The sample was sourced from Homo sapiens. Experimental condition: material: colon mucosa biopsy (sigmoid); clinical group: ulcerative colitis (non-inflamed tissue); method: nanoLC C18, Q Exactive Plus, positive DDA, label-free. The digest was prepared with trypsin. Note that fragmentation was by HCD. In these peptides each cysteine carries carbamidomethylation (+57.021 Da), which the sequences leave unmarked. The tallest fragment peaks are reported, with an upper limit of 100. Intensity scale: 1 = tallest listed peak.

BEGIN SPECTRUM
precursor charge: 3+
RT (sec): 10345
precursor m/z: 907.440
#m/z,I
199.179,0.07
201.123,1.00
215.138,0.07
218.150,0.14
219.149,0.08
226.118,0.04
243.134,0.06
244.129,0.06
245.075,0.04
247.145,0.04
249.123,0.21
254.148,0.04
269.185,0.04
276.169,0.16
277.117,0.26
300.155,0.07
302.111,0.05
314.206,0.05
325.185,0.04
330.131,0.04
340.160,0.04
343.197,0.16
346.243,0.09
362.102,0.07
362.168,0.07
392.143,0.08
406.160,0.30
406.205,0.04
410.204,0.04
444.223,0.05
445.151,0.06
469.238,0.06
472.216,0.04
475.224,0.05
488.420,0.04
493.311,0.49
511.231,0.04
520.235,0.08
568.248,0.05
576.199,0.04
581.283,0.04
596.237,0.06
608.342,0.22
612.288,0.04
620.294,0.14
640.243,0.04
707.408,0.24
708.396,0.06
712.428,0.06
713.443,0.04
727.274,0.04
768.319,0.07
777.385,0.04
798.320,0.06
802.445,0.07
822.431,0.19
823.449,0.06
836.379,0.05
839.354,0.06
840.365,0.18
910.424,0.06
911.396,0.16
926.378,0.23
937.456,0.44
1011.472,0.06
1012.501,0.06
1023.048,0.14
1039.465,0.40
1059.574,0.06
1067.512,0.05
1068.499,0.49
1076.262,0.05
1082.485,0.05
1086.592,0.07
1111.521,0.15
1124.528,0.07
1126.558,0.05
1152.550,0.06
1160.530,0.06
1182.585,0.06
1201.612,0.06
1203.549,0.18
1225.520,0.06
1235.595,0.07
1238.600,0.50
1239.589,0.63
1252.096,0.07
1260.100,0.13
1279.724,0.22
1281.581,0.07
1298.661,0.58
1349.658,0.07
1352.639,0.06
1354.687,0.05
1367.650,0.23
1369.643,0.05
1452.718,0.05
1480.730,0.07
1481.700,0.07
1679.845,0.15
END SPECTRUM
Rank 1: TVLSANADHMAQIEGLMDDVDFKAK isolated at M+1
Estimated probability: 0.90
Other candidates: nothing close
Molecular formula: C116H187N31O40S2
Cleavages seen: 17 of 24
Source protein: Hypoxia up-regulated protein 1 (HYOU1, Q9Y4L1)
Residues: 318-342
Marked peaks: 218.150: y2, 346.243: y3, 493.311: y4, 608.342: y5, 707.408: y6, 822.431: y7, 937.456: y8, 469.238: y8^2, 1068.499: y9, 1238.600: y11, 1367.650: y12, 1480.730: y13, 1679.845: y15, 1067.512: y19^2, 1124.528: y20^2, 1203.549: y22^2, 1260.100: y23^2, 201.123: b2, 314.206: b3, 1111.521: b11, 1239.589: b12, 620.294: b12^2, 1352.639: b13, 1481.700: b14, 1349.658: y12-18, 215.138: int(IE-28), 243.134: int(IE), 276.169: int(FK), 300.155: int(IEG), 330.131: int(DDV), 362.102: int(MDD), 362.168: int(VDF)